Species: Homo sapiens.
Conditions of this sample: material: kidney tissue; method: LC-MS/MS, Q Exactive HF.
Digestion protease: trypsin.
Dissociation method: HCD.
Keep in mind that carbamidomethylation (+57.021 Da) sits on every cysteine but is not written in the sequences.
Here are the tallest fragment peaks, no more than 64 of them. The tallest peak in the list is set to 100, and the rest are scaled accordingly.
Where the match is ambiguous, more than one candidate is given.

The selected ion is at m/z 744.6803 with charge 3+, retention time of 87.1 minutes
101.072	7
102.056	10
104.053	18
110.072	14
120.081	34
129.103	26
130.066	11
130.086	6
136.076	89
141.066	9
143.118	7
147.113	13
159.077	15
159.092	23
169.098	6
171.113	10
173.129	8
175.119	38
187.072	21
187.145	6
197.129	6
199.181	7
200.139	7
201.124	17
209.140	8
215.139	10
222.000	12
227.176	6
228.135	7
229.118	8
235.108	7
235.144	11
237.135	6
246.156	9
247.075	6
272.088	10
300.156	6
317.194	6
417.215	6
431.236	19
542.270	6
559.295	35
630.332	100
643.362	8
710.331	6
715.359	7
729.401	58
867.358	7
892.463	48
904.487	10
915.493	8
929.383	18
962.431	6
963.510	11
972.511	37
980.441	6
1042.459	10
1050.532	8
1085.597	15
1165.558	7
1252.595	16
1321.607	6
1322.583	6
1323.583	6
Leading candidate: GEMDSFSLISDSAYVAQNAAR, probability 99%
PTMs: none
Molecular formula: C94H146N26O35S
Precursor mass error: +1.2 ppm
Explained intensity: 65%
Marked peaks:
101.072	7 imm. Q
102.056	10 imm. E
104.053	18 imm. M
110.072	14 ?
120.081	34 imm. F
129.103	26 ?
130.066	11 ?
130.086	6 ?
136.076	89 imm. Y
141.066	9 ?
143.118	7 int VA-CO
147.113	13 ?
159.077	15 a2
159.092	23 ?
169.098	6 ?
171.113	10 int VA
173.129	8 int SL-CO
175.119	38 y1
187.072	21 b2
187.145	6 ?
197.129	6 ?
199.181	7 int LI-CO
200.139	7 ?
201.124	17 int SL
209.140	8 ?
215.139	10 ?
222.000	12 ?
227.176	6 int LI
228.135	7 ?
229.118	8 ?
235.108	7 int SF
235.144	11 ?
237.135	6 ?
246.156	9 y2
247.075	6 int MD
272.088	10 ?
300.156	6 ?
317.194	6 y3
417.215	6 ?
431.236	19 y4
542.270	6 y5-NH3
559.295	35 y5
630.332	100 y6
643.362	8 ?
710.331	6 ?
715.359	7 ?
729.401	58 y7
867.358	7 b8
892.463	48 y8
904.487	10 ?
915.493	8 ?
929.383	18 ?
962.431	6 b9-H2O
963.510	11 y9
972.511	37 ?
980.441	6 b9
1042.459	10 ?
1050.532	8 y10
1085.597	15 ?
1165.558	7 y11
1252.595	16 y12
1321.607	6 ?
1322.583	6 ?
1323.583	6 ?